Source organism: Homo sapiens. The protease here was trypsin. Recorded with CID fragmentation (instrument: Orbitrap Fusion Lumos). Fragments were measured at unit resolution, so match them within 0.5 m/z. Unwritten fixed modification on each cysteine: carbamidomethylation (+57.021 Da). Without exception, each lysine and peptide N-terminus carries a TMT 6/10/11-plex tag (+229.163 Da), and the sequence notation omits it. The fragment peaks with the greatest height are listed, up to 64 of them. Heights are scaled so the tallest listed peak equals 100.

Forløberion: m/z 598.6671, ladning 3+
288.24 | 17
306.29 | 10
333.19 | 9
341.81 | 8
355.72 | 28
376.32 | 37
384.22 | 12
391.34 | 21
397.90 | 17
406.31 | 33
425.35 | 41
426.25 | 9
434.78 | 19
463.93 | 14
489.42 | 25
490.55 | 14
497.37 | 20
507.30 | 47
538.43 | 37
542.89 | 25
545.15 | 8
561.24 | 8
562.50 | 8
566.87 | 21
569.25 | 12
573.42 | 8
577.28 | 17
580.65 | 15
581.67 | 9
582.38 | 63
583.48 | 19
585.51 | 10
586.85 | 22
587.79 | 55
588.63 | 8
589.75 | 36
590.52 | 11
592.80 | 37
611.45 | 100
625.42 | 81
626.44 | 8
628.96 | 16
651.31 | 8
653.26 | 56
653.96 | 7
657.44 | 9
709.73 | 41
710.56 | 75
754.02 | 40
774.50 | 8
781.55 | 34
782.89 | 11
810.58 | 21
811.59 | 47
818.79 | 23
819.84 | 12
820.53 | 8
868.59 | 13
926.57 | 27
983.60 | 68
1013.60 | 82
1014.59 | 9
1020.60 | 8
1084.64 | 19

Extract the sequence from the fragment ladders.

A precursor at m/z 598.6671 with charge 3+ means a neutral mass of 1792.979 Da.

Stepping through the y ions from the C-terminus, beginning from water plus a proton (19.018):
y2 288.24: +269.22 = possibly L/I + R
y3 425.35: +137.11 = H
y4 538.43: +113.08 = L/I
y5 625.42: +86.99 = S
y6 811.59: +186.17 = W
y7 926.57: +114.98 = D
y8 1013.60: +87.03 = S
y9 1084.64: +71.04 = A
What is left from the last y ion to MH+: 709.35 = an open gap

b series (read from the N-terminus; start 1.007, a proton):
b2 384.22: +383.21 = possibly G + P, after taking off the terminal +229.16
b3 497.37: +113.15 = L/I
b4 611.45: +114.08 = N
b5 710.56: +99.11 = V
b6 781.55: +70.99 = A
b7 868.59: +87.04 = S
b8 983.60: +115.01 = D

Result: <gap 383.21>LNVASDWSLH<gap 269.22>, incomplete where a mass is shown. I and L are not distinguished.

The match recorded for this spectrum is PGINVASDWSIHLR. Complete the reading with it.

383.21 Da is [+229.1629]-PG, whose residues add up to 383.237.
269.22 Da is LR, whose residues add up to 269.185.
Whole peptide: calculated 1792.979 Da, measured 1792.979.

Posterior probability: 99%
Fragment annotation: 288.24 is y2 | 384.22 is b2 | 406.31 is y6^2 | 425.35 is y3 | 426.25 is y3 iso1 | 434.78 is b7^2 | 463.93 is y7^2 | 497.37 is b3 | 507.30 is y8^2 | 538.43 is y4 | 542.89 is y9^2 | 585.51 is b9^2 | 611.45 is b4 | 625.42 is y5 | 626.44 is y5 iso1 | 628.96 is b10^2 | 710.56 is b5 | 754.02 is b12^2 | 781.55 is b6 | 810.58 is b13^2 | 811.59 is y6 | 868.59 is b7 | 926.57 is y7 | 983.60 is b8 | 1013.60 is y8 | 1014.59 is y8 iso1 | 1084.64 is y9